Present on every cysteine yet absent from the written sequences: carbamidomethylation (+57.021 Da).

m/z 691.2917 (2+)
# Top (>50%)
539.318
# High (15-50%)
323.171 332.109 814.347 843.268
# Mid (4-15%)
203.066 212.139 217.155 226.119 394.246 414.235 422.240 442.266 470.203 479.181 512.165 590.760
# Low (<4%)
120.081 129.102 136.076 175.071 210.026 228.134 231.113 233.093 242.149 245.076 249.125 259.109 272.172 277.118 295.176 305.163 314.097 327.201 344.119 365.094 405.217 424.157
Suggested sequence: SDEFGCM(+15.99)PPQVV - 0.99
Modifications: oxidation on M7
Molecular formula: C58H88N14O21S2
Monoisotopic mass: 1380.5690 Da
Mass error: -0.1 ppm
Share of listed intensity explained: 73%
Protein: Basement membrane-specific heparan sulfate proteoglycan core protein (HSPG2, P98160)
Protein's organism: Homo sapiens
Precursor neutral mass: 1380.569 Da
Order not fixed by the main ion series: S1-D2, G5-M7, P9-Q10
Annotation: 120.08 is Imm-F | 175.07 is a2 | 203.07 is b2 | 217.16 is y2 | 226.12 is internal-PQ | 228.13 is internal-QV | 245.08 is internal-DE | 249.13 is internal-EF-CO | 259.11 is internal-EF-H2O | 277.12 is internal-EF | 314.10 is b3-H2O | 323.17 is internal-PPQ | 327.20 is y3-H2O | 332.11 is b3 | 365.09 is internal-GCM(+15.99) | 422.24 is internal-PPQV | 442.27 is y4 | 479.18 is b4 | 512.17 is internal-FGCM(+15.99) | 539.32 is y5 | 843.27 is b7

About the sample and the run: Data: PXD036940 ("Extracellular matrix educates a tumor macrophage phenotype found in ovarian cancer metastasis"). The specimen is from Homo sapiens. Conditions of this sample: clinical group: ovarian cancer metastasis; extract: ECM enrichment, urea solubilization, trypsin digest. Digestion enzyme: trypsin. Note that the instrument was Q Exactive.